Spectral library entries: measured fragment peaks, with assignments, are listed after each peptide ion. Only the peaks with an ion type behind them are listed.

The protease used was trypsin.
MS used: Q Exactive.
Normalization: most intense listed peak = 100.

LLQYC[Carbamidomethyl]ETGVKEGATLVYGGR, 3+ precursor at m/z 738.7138
mass=175.119;height=12 y1
mass=199.181;height=100 a2
mass=227.176;height=25 b2
mass=242.151;height=15 internal LQ
mass=289.161;height=21 y3
mass=290.082;height=17 internal C[Carbamidomethyl]E
mass=324.102;height=11 internal YC[Carbamidomethyl]
mass=355.236;height=21 b3
mass=452.225;height=55 y4
mass=551.294;height=44 y5
mass=664.379;height=23 y6
mass=704.388;height=31 y14 2+
mass=765.428;height=32 y7
mass=836.462;height=13 y8
mass=848.916;height=13 y16 2+
mass=849.414;height=27 y16 2+ isotope
mass=893.486;height=73 y9
mass=930.452;height=29 y17 2+
mass=985.976;height=20 y18-NH3 2+
mass=994.482;height=13 y18 2+
mass=1022.529;height=58 y10
mass=1150.624;height=53 y11
mass=1249.681;height=11 y12
mass=1306.719;height=22 y13
mass=1407.754;height=15 y14
P(correct): 99%

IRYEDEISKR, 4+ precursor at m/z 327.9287
mass=102.055;height=37 E immonium
mass=112.087;height=10 R-NH3 immonium
mass=136.076;height=73 Y immonium
mass=158.092;height=4 y1-NH3
mass=175.119;height=54 y1
mass=216.135;height=3 internal SK
mass=217.083;height=8 internal ED-CO
mass=245.078;height=11 internal ED
mass=253.166;height=47 b2-NH3
mass=270.194;height=22 b2
mass=303.214;height=14 y2
mass=307.686;height=13 y5-H2O 2+
mass=320.172;height=14 internal RY
mass=373.225;height=4 y3-NH3
mass=374.207;height=4 y6 2+
mass=390.246;height=100 y3
mass=399.206;height=4 y9 3+
mass=449.215;height=12 internal RYE
mass=503.332;height=28 y4
mass=564.243;height=42 internal RYED
P(correct): 99%